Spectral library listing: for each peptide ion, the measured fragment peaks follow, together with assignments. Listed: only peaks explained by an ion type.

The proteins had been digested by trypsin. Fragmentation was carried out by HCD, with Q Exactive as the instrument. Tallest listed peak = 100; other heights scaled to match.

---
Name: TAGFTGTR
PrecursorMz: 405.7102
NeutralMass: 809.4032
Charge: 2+
peak_mz: [74.061,120.081,145.097,173.092,175.119,230.113,333.187,434.235,581.303,638.325,709.363]
rel: [49,22,100,47,7,11,6,21,7,53,8]
annotation: ["a1+","Imm-F","a2+","b2+","y1+","b3+","y3+","y4+","y5+","y6+","y7+"]
Estimated confidence: 99%

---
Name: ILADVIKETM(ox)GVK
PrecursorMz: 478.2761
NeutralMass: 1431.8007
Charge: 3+
peak_mz: [129.102,130.086,147.113,199.180,227.175,286.140,300.155,371.229,399.224,461.259,510.792,551.286,568.305,571.825,603.824,616.327,628.367,660.365,680.328,744.424,808.421,857.509,921.507]
rel: [61,21,33,100,34,44,33,19,15,12,13,11,12,38,49,11,28,40,22,26,36,16,21]
annotation: ["y1-H2O+","y1-NH3+","y1+","a2+","b2+","internal-ADV","internal-LAD","internal-IKE","internal-LADV","y8++","y9++","y5+","y10++","y11-CH4SO++","y11++","y6-CH4SO+","y12-CH4SO++","y12++","y6+","y7-CH4SO+","y7+","y8-CH4SO+","y8+"]
Estimated confidence: 99%